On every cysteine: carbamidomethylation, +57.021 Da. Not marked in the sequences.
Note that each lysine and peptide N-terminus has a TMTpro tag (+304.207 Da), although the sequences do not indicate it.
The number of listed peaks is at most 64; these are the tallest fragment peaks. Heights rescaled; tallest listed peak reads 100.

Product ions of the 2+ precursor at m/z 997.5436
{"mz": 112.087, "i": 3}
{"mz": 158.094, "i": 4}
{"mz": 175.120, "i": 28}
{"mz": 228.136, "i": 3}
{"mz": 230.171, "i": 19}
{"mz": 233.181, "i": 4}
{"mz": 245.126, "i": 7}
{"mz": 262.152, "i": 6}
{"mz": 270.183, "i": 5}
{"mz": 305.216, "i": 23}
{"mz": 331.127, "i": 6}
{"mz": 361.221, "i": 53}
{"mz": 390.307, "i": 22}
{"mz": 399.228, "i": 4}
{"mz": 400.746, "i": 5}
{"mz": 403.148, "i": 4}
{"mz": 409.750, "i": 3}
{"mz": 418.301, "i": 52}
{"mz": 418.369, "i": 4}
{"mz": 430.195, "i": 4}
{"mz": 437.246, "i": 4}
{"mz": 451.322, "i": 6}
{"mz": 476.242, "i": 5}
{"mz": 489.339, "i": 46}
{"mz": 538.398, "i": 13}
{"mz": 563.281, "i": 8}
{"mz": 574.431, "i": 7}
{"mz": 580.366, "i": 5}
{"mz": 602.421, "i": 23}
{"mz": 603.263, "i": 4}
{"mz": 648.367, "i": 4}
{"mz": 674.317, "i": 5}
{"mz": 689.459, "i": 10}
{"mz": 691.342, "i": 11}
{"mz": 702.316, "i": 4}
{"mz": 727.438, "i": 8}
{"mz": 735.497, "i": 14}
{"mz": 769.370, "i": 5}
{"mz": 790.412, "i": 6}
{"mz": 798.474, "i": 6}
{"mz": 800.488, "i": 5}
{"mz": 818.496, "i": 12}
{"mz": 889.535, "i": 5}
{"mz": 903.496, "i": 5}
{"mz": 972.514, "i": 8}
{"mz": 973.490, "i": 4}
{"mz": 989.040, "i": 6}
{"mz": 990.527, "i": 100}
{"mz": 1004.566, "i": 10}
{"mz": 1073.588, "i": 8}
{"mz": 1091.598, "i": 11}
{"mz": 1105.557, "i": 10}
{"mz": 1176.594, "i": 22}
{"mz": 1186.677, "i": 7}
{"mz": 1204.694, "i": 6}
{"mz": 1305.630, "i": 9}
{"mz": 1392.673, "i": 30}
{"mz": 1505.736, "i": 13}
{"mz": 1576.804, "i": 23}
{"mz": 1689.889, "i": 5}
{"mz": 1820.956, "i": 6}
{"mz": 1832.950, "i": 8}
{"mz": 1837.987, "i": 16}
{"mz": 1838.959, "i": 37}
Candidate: LALSEADSLVQSDVSR
Certainty: 0.99
Precursor error: +3.7 ppm
Share of listed intensity explained: 77%
Backbone bonds with an ion: 15 of 15
From protein: Mitochondrial import inner membrane translocase subunit Tim29 (Timm29, Q8BGX2)
Position in protein: 251-266
Assigned peaks:
990.527	y9
361.221	y3
418.301	b1
489.339	b2
1392.673	y13
175.120	y1
602.421	b3
1576.804	y15
305.216	whole tag
1176.594	y11
390.307	a1
1505.736	y14
818.496	b5
691.342	y6
1091.598	b8
1105.557	y10
1004.566	b7
689.459	b4
1305.630	y12
563.281	y5
1073.588	b8-H2O
972.514	y9-H2O
574.431	a3
1186.677	b9-H2O
245.126	y2-NH3
331.127	QSD internal
262.152	y2
989.040	precursor-NH3²⁺
1204.694	b9
790.412	y7
889.535	b6
674.317	y6-NH3
903.496	y8
800.488	b5-H2O
476.242	y4
403.148	SEAD internal
973.490	y9-NH3
430.195	VQSD internal
158.094	y1-NH3
112.087	imm. R-NH3
228.136	VQ internal

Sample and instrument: The sample originates from Mus musculus. Cleaved with trypsin. The peptides were measured on Orbitrap Fusion Lumos.